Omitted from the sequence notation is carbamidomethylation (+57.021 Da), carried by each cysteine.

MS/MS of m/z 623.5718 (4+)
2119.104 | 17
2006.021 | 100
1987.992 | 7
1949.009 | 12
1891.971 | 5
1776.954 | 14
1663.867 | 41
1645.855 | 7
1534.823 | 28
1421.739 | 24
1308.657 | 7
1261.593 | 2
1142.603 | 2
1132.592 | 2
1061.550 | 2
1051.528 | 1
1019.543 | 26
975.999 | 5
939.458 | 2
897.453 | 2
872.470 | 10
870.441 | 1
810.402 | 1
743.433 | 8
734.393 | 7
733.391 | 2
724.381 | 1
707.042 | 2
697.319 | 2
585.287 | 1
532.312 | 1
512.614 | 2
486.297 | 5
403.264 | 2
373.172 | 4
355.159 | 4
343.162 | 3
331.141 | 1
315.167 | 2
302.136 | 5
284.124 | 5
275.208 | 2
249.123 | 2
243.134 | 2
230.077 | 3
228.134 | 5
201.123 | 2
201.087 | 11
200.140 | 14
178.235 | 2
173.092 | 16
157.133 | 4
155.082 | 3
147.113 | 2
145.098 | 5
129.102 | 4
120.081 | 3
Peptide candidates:
- AETAIGGDIEILTRDEFQEQKK: high, 99%
Modified residues: none | Elemental formula: C107H175N29O39 | Theoretical neutral mass: 2490.2602 Da | Precursor mass error: -0.8 ppm | Intensity explained: 73% | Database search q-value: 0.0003 | Source protein: Uncharacterized protein LOC113503390 (LOC113503390, A0A7E5WL96) | Observed mass: 2490.258 Da | Order not fixed by the main ion series: A1-E2, T13-Q18
Ion assignments: 120.08: imm(F) | 129.10: y(1)-H2O+ | 147.11: y(1)+ | 173.09: a(2)+ | 201.09: b(2)+ | 228.13: IGG internal | 230.08: GGD internal | 243.13: IE internal | 275.21: y(2)+ | 284.12: b(3)-H2O+ | 302.14: b(3)+ | 343.16: IGGD internal | 355.16: b(4)-H2O+ | 373.17: b(4)+ | 403.26: y(3)+ | 532.31: y(4)+ | 697.32: b(8)-H2O+ | 707.04: y(18)+++ | 810.40: b(9)-H2O+ | 1308.66: y(10)+ | 1421.74: y(11)+ | 1534.82: y(12)+ | 1645.86: y(13)-H2O+ | 1663.87: y(13)+ | 1776.95: y(14)+ | 1891.97: y(15)+ | 1949.01: y(16)+ | 2006.02: y(17)+ | 2119.10: y(18)+

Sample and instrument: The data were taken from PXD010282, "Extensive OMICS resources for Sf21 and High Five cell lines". Species in the dataset: Spodoptera frugiperda and Trichoplusia ni. Experimental condition: strain: High Five; material: cells; extract: tryptic peptides, high pH reversed-phase prefractionated; method: MaxQuant Andromeda peak list, HCD FTMS. Enzymatic digestion was performed using trypsin. Fragment m/z values are singly charged equivalents where a charge could be assigned, and as recorded otherwise.